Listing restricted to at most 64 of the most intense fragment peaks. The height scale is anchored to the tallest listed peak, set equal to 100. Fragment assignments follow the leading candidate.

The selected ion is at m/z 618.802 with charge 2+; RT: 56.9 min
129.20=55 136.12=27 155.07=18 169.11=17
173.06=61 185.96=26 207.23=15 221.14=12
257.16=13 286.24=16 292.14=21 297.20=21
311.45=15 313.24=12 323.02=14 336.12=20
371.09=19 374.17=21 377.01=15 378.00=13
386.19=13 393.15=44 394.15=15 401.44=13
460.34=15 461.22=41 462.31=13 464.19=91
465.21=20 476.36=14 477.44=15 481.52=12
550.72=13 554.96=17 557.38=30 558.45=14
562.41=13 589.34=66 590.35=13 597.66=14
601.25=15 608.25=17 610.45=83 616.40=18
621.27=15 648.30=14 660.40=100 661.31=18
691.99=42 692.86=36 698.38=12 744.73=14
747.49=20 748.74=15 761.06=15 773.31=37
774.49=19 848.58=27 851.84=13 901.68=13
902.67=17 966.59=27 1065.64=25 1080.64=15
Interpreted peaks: {"374.17": "y4", "461.22": "y5", "589.34": "y6", "660.40": "y7", "773.31": "y8", "173.06": "b1", "336.12": "b2", "393.15": "b3", "464.19": "b4", "648.30": "b6", "136.12": "immonium Y", "394.15": "b3 13C", "462.31": "y5 13C", "465.21": "b4 13C", "590.35": "y6 13C", "661.31": "y7 13C", "774.49": "y8 13C"}
Potential peptides:
1. (+43.01)-EYGALAQSAAGR - 0.90
PTMs: carbamylation on the N-terminus
Molecular formula: C51H81N17O19
Theoretical neutral mass: 1235.5895 Da
Explained intensity: 40%
Bond coverage: 8 of 11
Neutral mass: 1235.589 Da
Stretches of unproven order: A9-R12

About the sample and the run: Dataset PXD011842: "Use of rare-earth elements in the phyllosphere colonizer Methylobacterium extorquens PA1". Species of origin: Methylorubrum extorquens PA1. Recorded for this sample: strain: PA1; material: bacterial cells. Proteolysis: trypsin. MS/MS on Orbitrap Fusion, fragmentation by HCD. MS2 resolution: low (0.5 m/z tolerance).